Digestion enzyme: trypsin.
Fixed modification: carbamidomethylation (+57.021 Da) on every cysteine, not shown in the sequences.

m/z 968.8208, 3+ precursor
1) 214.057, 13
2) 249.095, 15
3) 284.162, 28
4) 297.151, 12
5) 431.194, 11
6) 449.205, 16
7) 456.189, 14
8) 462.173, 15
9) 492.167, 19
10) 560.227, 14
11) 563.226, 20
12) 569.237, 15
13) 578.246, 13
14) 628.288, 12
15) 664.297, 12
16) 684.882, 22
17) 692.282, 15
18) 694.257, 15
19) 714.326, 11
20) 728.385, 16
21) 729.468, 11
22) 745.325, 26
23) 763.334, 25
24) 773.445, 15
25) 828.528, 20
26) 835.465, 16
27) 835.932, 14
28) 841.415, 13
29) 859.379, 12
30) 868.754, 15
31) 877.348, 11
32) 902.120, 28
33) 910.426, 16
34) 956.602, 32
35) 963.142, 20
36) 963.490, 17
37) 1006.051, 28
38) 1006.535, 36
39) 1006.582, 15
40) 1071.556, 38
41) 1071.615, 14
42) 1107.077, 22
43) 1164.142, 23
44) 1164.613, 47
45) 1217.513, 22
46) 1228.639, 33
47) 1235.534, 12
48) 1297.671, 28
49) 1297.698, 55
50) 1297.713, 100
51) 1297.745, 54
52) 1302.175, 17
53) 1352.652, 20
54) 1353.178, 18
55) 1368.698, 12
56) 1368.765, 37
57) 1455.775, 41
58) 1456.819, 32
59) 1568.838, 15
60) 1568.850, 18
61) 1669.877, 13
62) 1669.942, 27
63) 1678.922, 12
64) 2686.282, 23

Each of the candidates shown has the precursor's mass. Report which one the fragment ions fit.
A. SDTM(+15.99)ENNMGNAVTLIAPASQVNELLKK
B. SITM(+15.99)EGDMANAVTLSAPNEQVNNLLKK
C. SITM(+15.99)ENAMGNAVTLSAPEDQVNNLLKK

C.

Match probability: 99%
Annotation:
- y(6), 729.468
- y(7), 828.528
- y(8), 956.602
- y(9), 1071.615
- y(11), 1297.713
- y(12), 1368.765
- y(12)^2, 684.882
- y(13), 1455.775
- y(13)^2, 728.385
- y(14), 1568.850
- y(15), 1669.942
- y(15)^2, 835.465
- y(19)^2, 1006.051
- y(20)^2, 1071.556
- y(21)^2, 1107.077
- y(23)^2, 1228.639
- y(25)^2, 1352.652
- b(4), 449.205
- b(5), 578.246
- b(6), 692.282
- b(7), 763.334
- b(12), 1235.534
- y(25)-H2O, 2686.282
- b(3)-H2O, 284.162
- b(4)-H2O, 431.194
- b(6)-CH4SO, 628.288
- b(7)-H2O, 745.325
- b(8)-NH3, 877.348
- b(12)-H2O, 1217.513
- a(6), 664.297
- prec-NH3^3, 963.142